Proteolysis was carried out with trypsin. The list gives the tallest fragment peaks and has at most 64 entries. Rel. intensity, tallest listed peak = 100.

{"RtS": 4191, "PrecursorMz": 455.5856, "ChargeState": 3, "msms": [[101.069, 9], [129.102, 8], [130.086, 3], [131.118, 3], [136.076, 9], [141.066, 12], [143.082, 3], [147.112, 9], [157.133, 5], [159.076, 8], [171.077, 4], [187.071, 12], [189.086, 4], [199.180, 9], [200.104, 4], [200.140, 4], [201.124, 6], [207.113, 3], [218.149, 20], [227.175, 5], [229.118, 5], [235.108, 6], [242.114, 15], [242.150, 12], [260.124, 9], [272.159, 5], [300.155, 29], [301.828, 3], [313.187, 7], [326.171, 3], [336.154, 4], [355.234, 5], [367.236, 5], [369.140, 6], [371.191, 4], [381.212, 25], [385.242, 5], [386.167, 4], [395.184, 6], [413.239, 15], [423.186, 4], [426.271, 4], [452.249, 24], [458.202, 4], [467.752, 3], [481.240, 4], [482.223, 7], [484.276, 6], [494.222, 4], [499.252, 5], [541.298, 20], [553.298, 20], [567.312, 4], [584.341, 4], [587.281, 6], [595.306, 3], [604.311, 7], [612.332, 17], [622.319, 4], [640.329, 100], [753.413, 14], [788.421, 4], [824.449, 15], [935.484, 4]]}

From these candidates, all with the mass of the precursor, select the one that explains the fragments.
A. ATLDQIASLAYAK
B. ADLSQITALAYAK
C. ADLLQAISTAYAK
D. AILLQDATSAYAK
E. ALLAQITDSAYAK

Select C (ADLLQAISTAYAK). Tally of matched b and y ions: 4 for A, 6 for B, 13 for C, 5 for D and 4 for E.

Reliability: 99%
Fragment annotation:
y1-H2O+ 129.10
y1-NH3+ 130.09
imm(Y) 136.08
y1+ 147.11
a2+ 159.08
int ST-H2O 171.08
b2+ 187.07
int ST 189.09
int LL-CO 199.18
int QA 200.10
y2-H2O+ 200.14
y2-NH3+ 201.12
int AY-CO 207.11
y2+ 218.15
int LL 227.18
int DL 229.12
int AY 235.11
int STA-H2O 242.11
int LQ 242.15
int STA 260.12
a3+ 272.16
b3+ 300.16
int LQA 313.19
int TAY 336.15
int LLQ 355.23
y3+ 381.21
a4+ 385.24
b4+ 413.24
int STAY 423.19
int LLQA 426.27
y4+ 452.25
y9-H2O++ 467.75
b5+ 541.30
y5+ 553.30
a6+ 584.34
b6-NH3+ 595.31
b6+ 612.33
y6-H2O+ 622.32
y6+ 640.33
y7+ 753.41
y8+ 824.45
y9-NH3+ 935.48